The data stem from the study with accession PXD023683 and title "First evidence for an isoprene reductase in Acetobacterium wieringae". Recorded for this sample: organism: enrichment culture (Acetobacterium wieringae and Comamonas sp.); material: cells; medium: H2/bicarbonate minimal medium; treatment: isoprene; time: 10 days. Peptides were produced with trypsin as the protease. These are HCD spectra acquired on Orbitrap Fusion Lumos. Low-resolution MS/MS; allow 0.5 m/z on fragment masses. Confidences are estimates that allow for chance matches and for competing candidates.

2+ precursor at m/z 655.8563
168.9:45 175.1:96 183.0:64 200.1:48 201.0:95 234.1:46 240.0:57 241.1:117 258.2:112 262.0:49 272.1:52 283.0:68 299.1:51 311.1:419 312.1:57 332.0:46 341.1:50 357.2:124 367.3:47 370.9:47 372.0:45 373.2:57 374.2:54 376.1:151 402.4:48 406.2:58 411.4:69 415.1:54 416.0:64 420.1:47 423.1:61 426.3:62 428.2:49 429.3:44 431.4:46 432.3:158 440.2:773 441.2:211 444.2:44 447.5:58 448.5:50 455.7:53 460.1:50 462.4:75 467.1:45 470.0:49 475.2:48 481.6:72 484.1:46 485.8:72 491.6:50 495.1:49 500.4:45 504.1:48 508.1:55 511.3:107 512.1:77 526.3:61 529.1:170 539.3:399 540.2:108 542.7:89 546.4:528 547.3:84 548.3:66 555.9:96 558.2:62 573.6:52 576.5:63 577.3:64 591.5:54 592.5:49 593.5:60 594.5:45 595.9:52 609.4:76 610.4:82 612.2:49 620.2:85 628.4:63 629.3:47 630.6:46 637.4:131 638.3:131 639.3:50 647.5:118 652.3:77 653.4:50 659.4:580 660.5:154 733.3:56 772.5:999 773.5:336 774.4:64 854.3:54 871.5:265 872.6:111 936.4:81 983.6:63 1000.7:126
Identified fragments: y1 +R at 175.1 | y4 +GLS at 432.3 | y5 +N at 546.4 | y6 +I at 659.4 | y7 +L at 772.5 | y8 +V at 871.5 | y9 +E at 1000.7 | b2 +(-17.03)-QA at 183.0 | b3 +Q at 311.1 | b4 +E at 440.2 | b5 +V at 539.3 | b6 +L at 652.3 | b9 +ING at 936.4 | y3-H2O at 357.2 | y9-NH3 at 983.6 | y10-H2O++ at 555.9 | b4-NH3 at 423.1 | a5 at 511.3 | b4 13C at 441.2 | b5 13C at 540.2 | y5 13C at 547.3 | y6 13C at 660.5 | y7 13C at 773.5 | y8 13C at 872.6
Peptide candidates:
1. (-17.03)-QAQEVLINGLSR, 99%
Modified residues: cyclisation to pyroglutamate on the N-terminus
Molecular formula: C56H95N17O19
Error: -0.7 ppm
Matched intensity: 56%
Bond coverage: 9 of 11
Stretches of unproven order: Q1-A2, L10-S11